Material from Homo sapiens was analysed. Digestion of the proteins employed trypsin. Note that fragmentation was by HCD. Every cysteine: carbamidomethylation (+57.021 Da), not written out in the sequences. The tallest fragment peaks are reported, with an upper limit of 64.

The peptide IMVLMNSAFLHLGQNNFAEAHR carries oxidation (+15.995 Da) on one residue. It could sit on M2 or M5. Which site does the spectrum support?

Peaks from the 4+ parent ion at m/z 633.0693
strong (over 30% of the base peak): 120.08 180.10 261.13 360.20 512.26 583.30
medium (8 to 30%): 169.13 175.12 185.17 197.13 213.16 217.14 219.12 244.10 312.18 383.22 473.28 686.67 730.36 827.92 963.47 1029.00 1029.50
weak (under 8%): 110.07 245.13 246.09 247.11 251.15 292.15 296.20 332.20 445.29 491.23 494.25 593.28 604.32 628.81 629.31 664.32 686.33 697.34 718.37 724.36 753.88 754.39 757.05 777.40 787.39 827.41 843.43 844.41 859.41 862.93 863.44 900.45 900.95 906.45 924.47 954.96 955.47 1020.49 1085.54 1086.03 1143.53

There is a fit between b2 at 261.13, b3 at 360.20 and y18^2 at 1029.00 and M2, and none between b2 at 261.13, b3 at 360.20 and y18^2 at 1029.00 and M5. The location is M2: IM[+15.9949]VLMNSAFLHLGQNNFAEAHR.

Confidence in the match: very strong, 99%
Peak identities:
* 175.12 = y1
* 312.18 = y2
* 383.22 = y3
* 512.26 = y4
* 583.30 = y5
* 292.15 = y5^2
* 730.36 = y6
* 844.41 = y7
* 1143.53 = y10
* 628.81 = y11^2
* 697.34 = y12^2
* 753.88 = y13^2
* 827.41 = y14^2
* 862.93 = y15^2
* 906.45 = y16^2
* 963.47 = y17^2
* 1029.00 = y18^2
* 686.33 = y18^3
* 1085.54 = y19^2
* 757.05 = y20^3
* 261.13 = b2
* 360.20 = b3
* 473.28 = b4
* 604.32 = b5
* 718.37 = b6
* 843.43 = b15^2
* 900.45 = b16^2
* 494.25 = y4-H2O
* 954.96 = y17-NH3^2
* 1020.49 = y18-NH3^2
* 197.13 = b2-CH4SO
* 296.20 = b3-CH4SO
* 787.39 = b7-H2O
* 859.41 = b8-NH3
* 777.40 = b14-H2O^2
* 332.20 = a3
* 445.29 = a4
* 185.17 = internal-VL-CO
* 213.16 = internal-VL
* 217.14 = internal-LM-CO
* 219.12 = internal-M[+15.9949]V-CO
* 245.13 = internal-LM
* 246.09 = internal-MN
* 247.11 = internal-M[+15.9949]V
* 251.15 = internal-LH
* 491.23 = internal-M[+15.9949]VLM
* 110.07 = H immonium
* 120.08 = F immonium
* 827.92 = y14^2 13C
* 863.44 = y15^2 13C
* 900.95 = b16^2 13C
* 1029.50 = y18^2 13C